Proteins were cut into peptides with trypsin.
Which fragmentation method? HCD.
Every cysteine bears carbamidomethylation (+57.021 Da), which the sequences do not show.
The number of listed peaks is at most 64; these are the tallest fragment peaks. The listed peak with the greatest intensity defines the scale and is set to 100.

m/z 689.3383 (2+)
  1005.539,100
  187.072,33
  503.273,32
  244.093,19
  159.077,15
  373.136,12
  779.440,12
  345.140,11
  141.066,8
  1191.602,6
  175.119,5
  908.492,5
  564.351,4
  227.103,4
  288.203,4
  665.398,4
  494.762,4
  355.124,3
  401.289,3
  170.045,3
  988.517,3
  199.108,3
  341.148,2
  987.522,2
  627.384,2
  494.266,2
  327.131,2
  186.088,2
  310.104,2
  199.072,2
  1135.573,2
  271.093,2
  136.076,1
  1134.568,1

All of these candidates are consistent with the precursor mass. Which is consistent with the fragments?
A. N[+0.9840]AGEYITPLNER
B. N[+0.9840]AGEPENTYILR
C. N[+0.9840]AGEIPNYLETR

B

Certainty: high, 99%
Marked peaks: 136.076 = Y immonium, 159.077 = a2, 170.045 = b2-NH3, 175.119 = y1, 187.072 = b2, 199.108 = internal EP-CO, 227.103 = internal EP, 244.093 = b3, 288.203 = y2, 341.148 = internal PEN, 345.140 = a4, 355.124 = b4-H2O, 373.136 = b4, 401.289 = y3, 494.266 = y8-H2O^2+, 494.762 = y8-NH3^2+, 503.273 = y8^2+, 564.351 = y4, 665.398 = y5, 779.440 = y6, 908.492 = y7, 987.522 = y8-H2O, 988.517 = y8-NH3, 1005.539 = y8, 1191.602 = y10